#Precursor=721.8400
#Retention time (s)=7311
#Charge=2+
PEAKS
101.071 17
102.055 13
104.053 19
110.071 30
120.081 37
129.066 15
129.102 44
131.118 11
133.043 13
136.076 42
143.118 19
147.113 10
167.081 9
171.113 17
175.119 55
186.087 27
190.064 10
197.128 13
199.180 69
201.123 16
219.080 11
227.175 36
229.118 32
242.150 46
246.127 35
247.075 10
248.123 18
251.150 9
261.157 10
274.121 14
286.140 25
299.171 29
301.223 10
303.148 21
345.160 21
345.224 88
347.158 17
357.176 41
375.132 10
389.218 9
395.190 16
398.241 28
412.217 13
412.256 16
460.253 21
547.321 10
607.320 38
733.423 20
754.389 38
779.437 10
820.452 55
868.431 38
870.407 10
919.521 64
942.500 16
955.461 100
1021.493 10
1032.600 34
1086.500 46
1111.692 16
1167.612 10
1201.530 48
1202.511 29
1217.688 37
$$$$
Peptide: AGLDMSNFFDGIR
Match confidence: 0.99
Modified residues: none
Molecular formula: C63H95N17O20S
Monoisotopic mass: 1441.6660 Da
Error: -0.4 ppm
Matched intensity: 39%
Bonds covered: 10 of 12
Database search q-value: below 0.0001
Protein match: 3-hydroxyisobutyrate dehydrogenase (NEMVEDRAFT_v1g238019, A7RG59)
Protein positions: 214-226
Neutral mass: 1441.665 Da
Residues the ladder does not order: A1-G2, G11-I12
Peak annotations: a2 = 101.071, imm(M) = 104.053, imm(F) = 120.081, b2 = 129.066, y1 = 175.119, b3 = 242.150, internal GLD = 286.140, y3 = 345.224, b4 = 357.176, y4 = 460.253, y5 = 607.320, y6 = 754.389, y7 = 868.431, y8 = 955.461, y9 = 1086.500, y10 = 1201.530
Likely co-fragmented peptide: LIGQIVSSVTASLR [z=2] - b2 = 227.175, b4 = 412.256, y5 = 547.321, y7 = 733.423, y8 = 820.452, y9 = 919.521, y10 = 1032.600, y12 = 1217.688

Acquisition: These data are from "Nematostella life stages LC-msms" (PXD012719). The sample was sourced from Nematostella vectensis. Proteins were cut into peptides with trypsin. Note that the data were acquired on Q Exactive with HCD fragmentation.